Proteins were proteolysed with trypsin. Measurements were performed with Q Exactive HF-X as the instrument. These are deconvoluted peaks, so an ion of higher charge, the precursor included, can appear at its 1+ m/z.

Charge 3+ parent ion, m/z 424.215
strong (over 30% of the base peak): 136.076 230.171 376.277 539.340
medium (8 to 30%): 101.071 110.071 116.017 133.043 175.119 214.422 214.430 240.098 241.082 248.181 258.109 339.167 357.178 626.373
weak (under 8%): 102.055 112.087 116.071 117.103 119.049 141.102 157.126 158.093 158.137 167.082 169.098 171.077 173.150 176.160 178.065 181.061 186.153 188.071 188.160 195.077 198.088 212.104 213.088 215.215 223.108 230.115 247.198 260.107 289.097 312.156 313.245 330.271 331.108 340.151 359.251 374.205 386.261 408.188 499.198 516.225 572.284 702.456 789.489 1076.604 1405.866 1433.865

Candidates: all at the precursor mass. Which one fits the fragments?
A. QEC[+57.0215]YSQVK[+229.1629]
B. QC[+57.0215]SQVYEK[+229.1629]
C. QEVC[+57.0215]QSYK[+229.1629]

The answer is QEVC[+57.0215]QSYK[+229.1629], option C. Counting the matched b and y ions gives 2 for A, 2 for B and 5 for C.

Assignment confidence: almost certain
Identified fragments: 376.277 = y1 +K[+229.1629] | 539.340 = y2 +Y | 626.373 = y3 +S | 258.109 = b2 +QE | 357.178 = b3 +V | 359.251 = y1-NH3 | 240.098 = b2-H2O | 241.082 = b2-NH3 | 339.167 = b3-H2O | 340.151 = b3-NH3 | 499.198 = b4-H2O | 101.071 = a1 | 230.115 = a2 | 260.107 = VC[+57.0215] internal | 289.097 = C[+57.0215]Q internal | 102.055 = Imm-E | 133.043 = Imm-C(cam) | 136.076 = Imm-Y | 230.171 = whole tag